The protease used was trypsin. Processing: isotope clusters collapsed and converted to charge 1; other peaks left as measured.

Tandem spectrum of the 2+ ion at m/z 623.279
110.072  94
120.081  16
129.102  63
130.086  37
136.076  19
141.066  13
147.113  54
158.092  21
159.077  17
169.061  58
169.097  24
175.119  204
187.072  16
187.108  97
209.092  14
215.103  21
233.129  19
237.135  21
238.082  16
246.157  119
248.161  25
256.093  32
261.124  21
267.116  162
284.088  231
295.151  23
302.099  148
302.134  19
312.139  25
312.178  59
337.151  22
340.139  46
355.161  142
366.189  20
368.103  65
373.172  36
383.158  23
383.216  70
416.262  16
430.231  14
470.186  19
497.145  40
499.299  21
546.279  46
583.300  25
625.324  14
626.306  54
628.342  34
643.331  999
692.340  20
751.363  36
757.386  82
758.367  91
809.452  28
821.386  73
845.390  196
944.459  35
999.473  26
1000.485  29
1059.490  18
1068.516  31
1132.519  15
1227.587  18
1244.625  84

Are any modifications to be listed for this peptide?
No, nothing to report.

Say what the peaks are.
175.119 y(1) +R
312.178 y(2) +H
383.216 y(3) +A
546.279 y(4) +Y
643.331 y(5) +P
845.390 y(7) +SD
944.459 y(8) +V
1059.490 y(9) +D
187.072 b(2) +EG
302.099 b(3) +D
158.092 y(1)-NH3
295.151 y(2)-NH3
366.189 y(3)-NH3
626.306 y(5)-NH3
169.061 b(2)-H2O
284.088 b(3)-H2O
383.158 b(4)-H2O
470.186 b(5)-H2O
159.077 a(2)
169.097 int VS-H2O
187.108 int VS
215.103 int DV
233.129 int PY-CO
261.124 int PY
302.134 int DVS
110.072 H immonium
136.076 Y immonium

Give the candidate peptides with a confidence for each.
1) EGDVSDPYAHR	near certain

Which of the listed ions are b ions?
b2 and b3.

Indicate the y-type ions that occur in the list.
y1, y2, y3, y4, y5, y7, y8 and y9.

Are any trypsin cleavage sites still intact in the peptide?
Count: 0.